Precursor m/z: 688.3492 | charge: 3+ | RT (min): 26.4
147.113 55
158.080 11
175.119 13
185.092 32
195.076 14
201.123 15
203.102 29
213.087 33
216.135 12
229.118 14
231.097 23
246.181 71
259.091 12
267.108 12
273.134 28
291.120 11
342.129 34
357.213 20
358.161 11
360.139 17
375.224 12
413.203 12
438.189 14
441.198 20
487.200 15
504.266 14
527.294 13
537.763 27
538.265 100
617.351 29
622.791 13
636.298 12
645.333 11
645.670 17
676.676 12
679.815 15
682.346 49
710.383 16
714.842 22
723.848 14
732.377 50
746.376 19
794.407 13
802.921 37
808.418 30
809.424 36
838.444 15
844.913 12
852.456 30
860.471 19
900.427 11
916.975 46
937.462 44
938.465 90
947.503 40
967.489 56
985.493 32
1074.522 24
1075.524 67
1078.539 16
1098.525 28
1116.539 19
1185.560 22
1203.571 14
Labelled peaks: 147.113 = y(1) +K | 246.181 = y(2) +V | 375.224 = y(3) +E | 504.266 = y(4) +E | 617.351 = y(5) +L | 732.377 = y(6) +D | 860.471 = y(7) +K | 947.503 = y(8) +S | 1078.539 = y(9) +M | 746.376 = y(12)²⁺ +RQE | 802.921 = y(13)²⁺ +L | 852.456 = y(14)²⁺ +V | 916.975 = y(15)²⁺ +E | 645.333 = y(16)³⁺ +T | 231.097 = b(2) +ET | 360.139 = b(3) +E | 985.493 = b(8) | 1116.539 = b(9) +M | 1203.571 = b(10) +S | 723.848 = b(12)²⁺ +KD | 844.913 = b(14)²⁺ +LE | 357.213 = y(3)-H2O | 794.407 = y(13)-NH3²⁺ | 213.087 = b(2)-H2O | 342.129 = b(3)-H2O | 441.198 = b(4)-H2O | 710.383 = b(6)-H2O | 838.444 = b(7)-H2O | 1098.525 = b(9)-H2O | 1185.560 = b(10)-H2O | 714.842 = b(12)-H2O²⁺ | 900.427 = b(15)-H2O²⁺ | 203.102 = a(2) | 682.346 = p-H2O³⁺ | 201.123 = int(EV-CO) | 216.135 = int(SK) | 229.118 = int(EV) | 259.091 = int(EE) | 358.161 = int(DLE) | 487.200 = int(DLEE) | 527.294 = int(LRQE) | 645.670 = y(16)³⁺+i
Putative peptide: ETEVLRQEMSKDLEEVK (0.99)
Chemical formula: C86H147N23O33S | Theoretical neutral mass: 2062.0252 Da | Error: +0.3 ppm | Cleavages seen: 14 of 16 | Residues the ladder does not order: R6-E8
Another precursor seems to contribute: NWHEEVELYR, 2+, precursor 687.83. Ions: 175.119 = y(1) | 438.189 = b(3) | 808.418 = y(6) | 937.462 = y(7) | 1074.522 = y(8)

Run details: Source species: Ursus arctos arctos. Digestion enzyme: trypsin. Instrument: Q Exactive HF (fragmentation by HCD).